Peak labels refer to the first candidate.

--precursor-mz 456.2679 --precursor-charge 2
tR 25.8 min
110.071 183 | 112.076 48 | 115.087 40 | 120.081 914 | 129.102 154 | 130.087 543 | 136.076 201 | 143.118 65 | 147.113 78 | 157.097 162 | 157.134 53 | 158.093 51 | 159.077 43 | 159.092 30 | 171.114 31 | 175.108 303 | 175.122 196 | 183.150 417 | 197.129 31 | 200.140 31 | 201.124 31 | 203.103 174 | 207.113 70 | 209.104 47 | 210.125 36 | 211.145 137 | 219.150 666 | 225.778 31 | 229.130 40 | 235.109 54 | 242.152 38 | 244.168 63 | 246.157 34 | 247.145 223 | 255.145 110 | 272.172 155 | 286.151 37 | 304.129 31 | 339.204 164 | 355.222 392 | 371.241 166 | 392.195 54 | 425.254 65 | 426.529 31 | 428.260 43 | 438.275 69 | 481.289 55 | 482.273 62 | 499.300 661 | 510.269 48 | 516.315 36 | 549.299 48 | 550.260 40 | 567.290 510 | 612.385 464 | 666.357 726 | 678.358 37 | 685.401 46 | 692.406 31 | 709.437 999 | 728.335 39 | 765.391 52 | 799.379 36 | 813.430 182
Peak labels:
158.093 y1-NH3
175.108 a2
175.122 y1
203.103 b2
255.145 y2-NH3
272.172 y2
339.204 PLQ internal
355.222 y6++
371.241 y3
438.275 PLQV internal
481.289 y4-H2O
482.273 y4-NH3
499.300 y4
612.385 y5
692.406 y6-NH3
709.437 y6
Proposed sequence: TTPLQVPR 0.99
Modified residues: none; Precursor mass error: -2.6 ppm; Bond coverage: 6 of 7; Neutral mass: 910.521 Da; Order not shown by the fragments: none

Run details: Enzymatic digestion was performed using trypsin. For these spectra the fragmentation method was HCD.